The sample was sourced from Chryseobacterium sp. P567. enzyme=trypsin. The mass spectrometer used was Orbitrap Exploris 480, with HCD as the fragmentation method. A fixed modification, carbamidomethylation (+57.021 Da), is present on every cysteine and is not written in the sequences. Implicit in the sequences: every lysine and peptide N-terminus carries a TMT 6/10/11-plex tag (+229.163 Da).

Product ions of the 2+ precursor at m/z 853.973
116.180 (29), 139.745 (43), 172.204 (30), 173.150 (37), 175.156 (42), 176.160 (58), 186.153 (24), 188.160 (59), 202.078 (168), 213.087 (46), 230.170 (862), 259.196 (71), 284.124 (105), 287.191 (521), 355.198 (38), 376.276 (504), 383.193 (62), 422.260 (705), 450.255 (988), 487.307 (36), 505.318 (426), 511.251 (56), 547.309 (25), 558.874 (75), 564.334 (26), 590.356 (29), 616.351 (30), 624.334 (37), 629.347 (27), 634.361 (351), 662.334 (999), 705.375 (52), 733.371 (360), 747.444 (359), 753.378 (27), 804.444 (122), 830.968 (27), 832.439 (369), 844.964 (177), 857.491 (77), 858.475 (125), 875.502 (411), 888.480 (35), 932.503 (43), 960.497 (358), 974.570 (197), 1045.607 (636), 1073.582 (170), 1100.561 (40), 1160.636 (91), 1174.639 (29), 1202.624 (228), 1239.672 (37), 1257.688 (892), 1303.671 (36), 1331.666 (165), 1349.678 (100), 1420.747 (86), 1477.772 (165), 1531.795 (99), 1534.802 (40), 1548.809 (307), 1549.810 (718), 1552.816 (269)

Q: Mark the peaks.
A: [(376.276, "y1+ +K"), (505.318, "y2+ +E"), (634.361, "y3+ +E"), (747.444, "y4+ +L"), (875.502, "y5+ +Q"), (974.570, "y6+ +V"), (1045.607, "y7+ +A"), (1160.636, "y8+ +D"), (1257.688, "y9+ +P"), (629.347, "y9++"), (1420.747, "y10+ +Y"), (287.191, "b1+ +G"), (450.255, "b2+ +Y"), (547.309, "b3+ +P"), (662.334, "b4+ +D"), (733.371, "b5+ +A"), (832.439, "b6+ +V"), (960.497, "b7+ +Q"), (1073.582, "b8+ +L"), (1202.624, "b9+ +E"), (1331.666, "b10+ +E"), (487.307, "y2-H2O+"), (616.351, "y3-H2O+"), (857.491, "y5-H2O+"), (858.475, "y5-NH3+"), (1239.672, "y9-H2O+"), (259.196, "a1+"), (422.260, "a2+"), (705.375, "a5+"), (804.444, "a6+"), (932.503, "a7+"), (1303.671, "a10+"), (844.964, "prec-H2O++"), (213.087, "int. PD"), (284.124, "int. PDA"), (383.193, "int. PDAV"), (511.251, "int. PDAVQ"), (624.334, "int. PDAVQL"), (230.170, "cleaved tag")]

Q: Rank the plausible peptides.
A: GYPDAVQLEEK 99%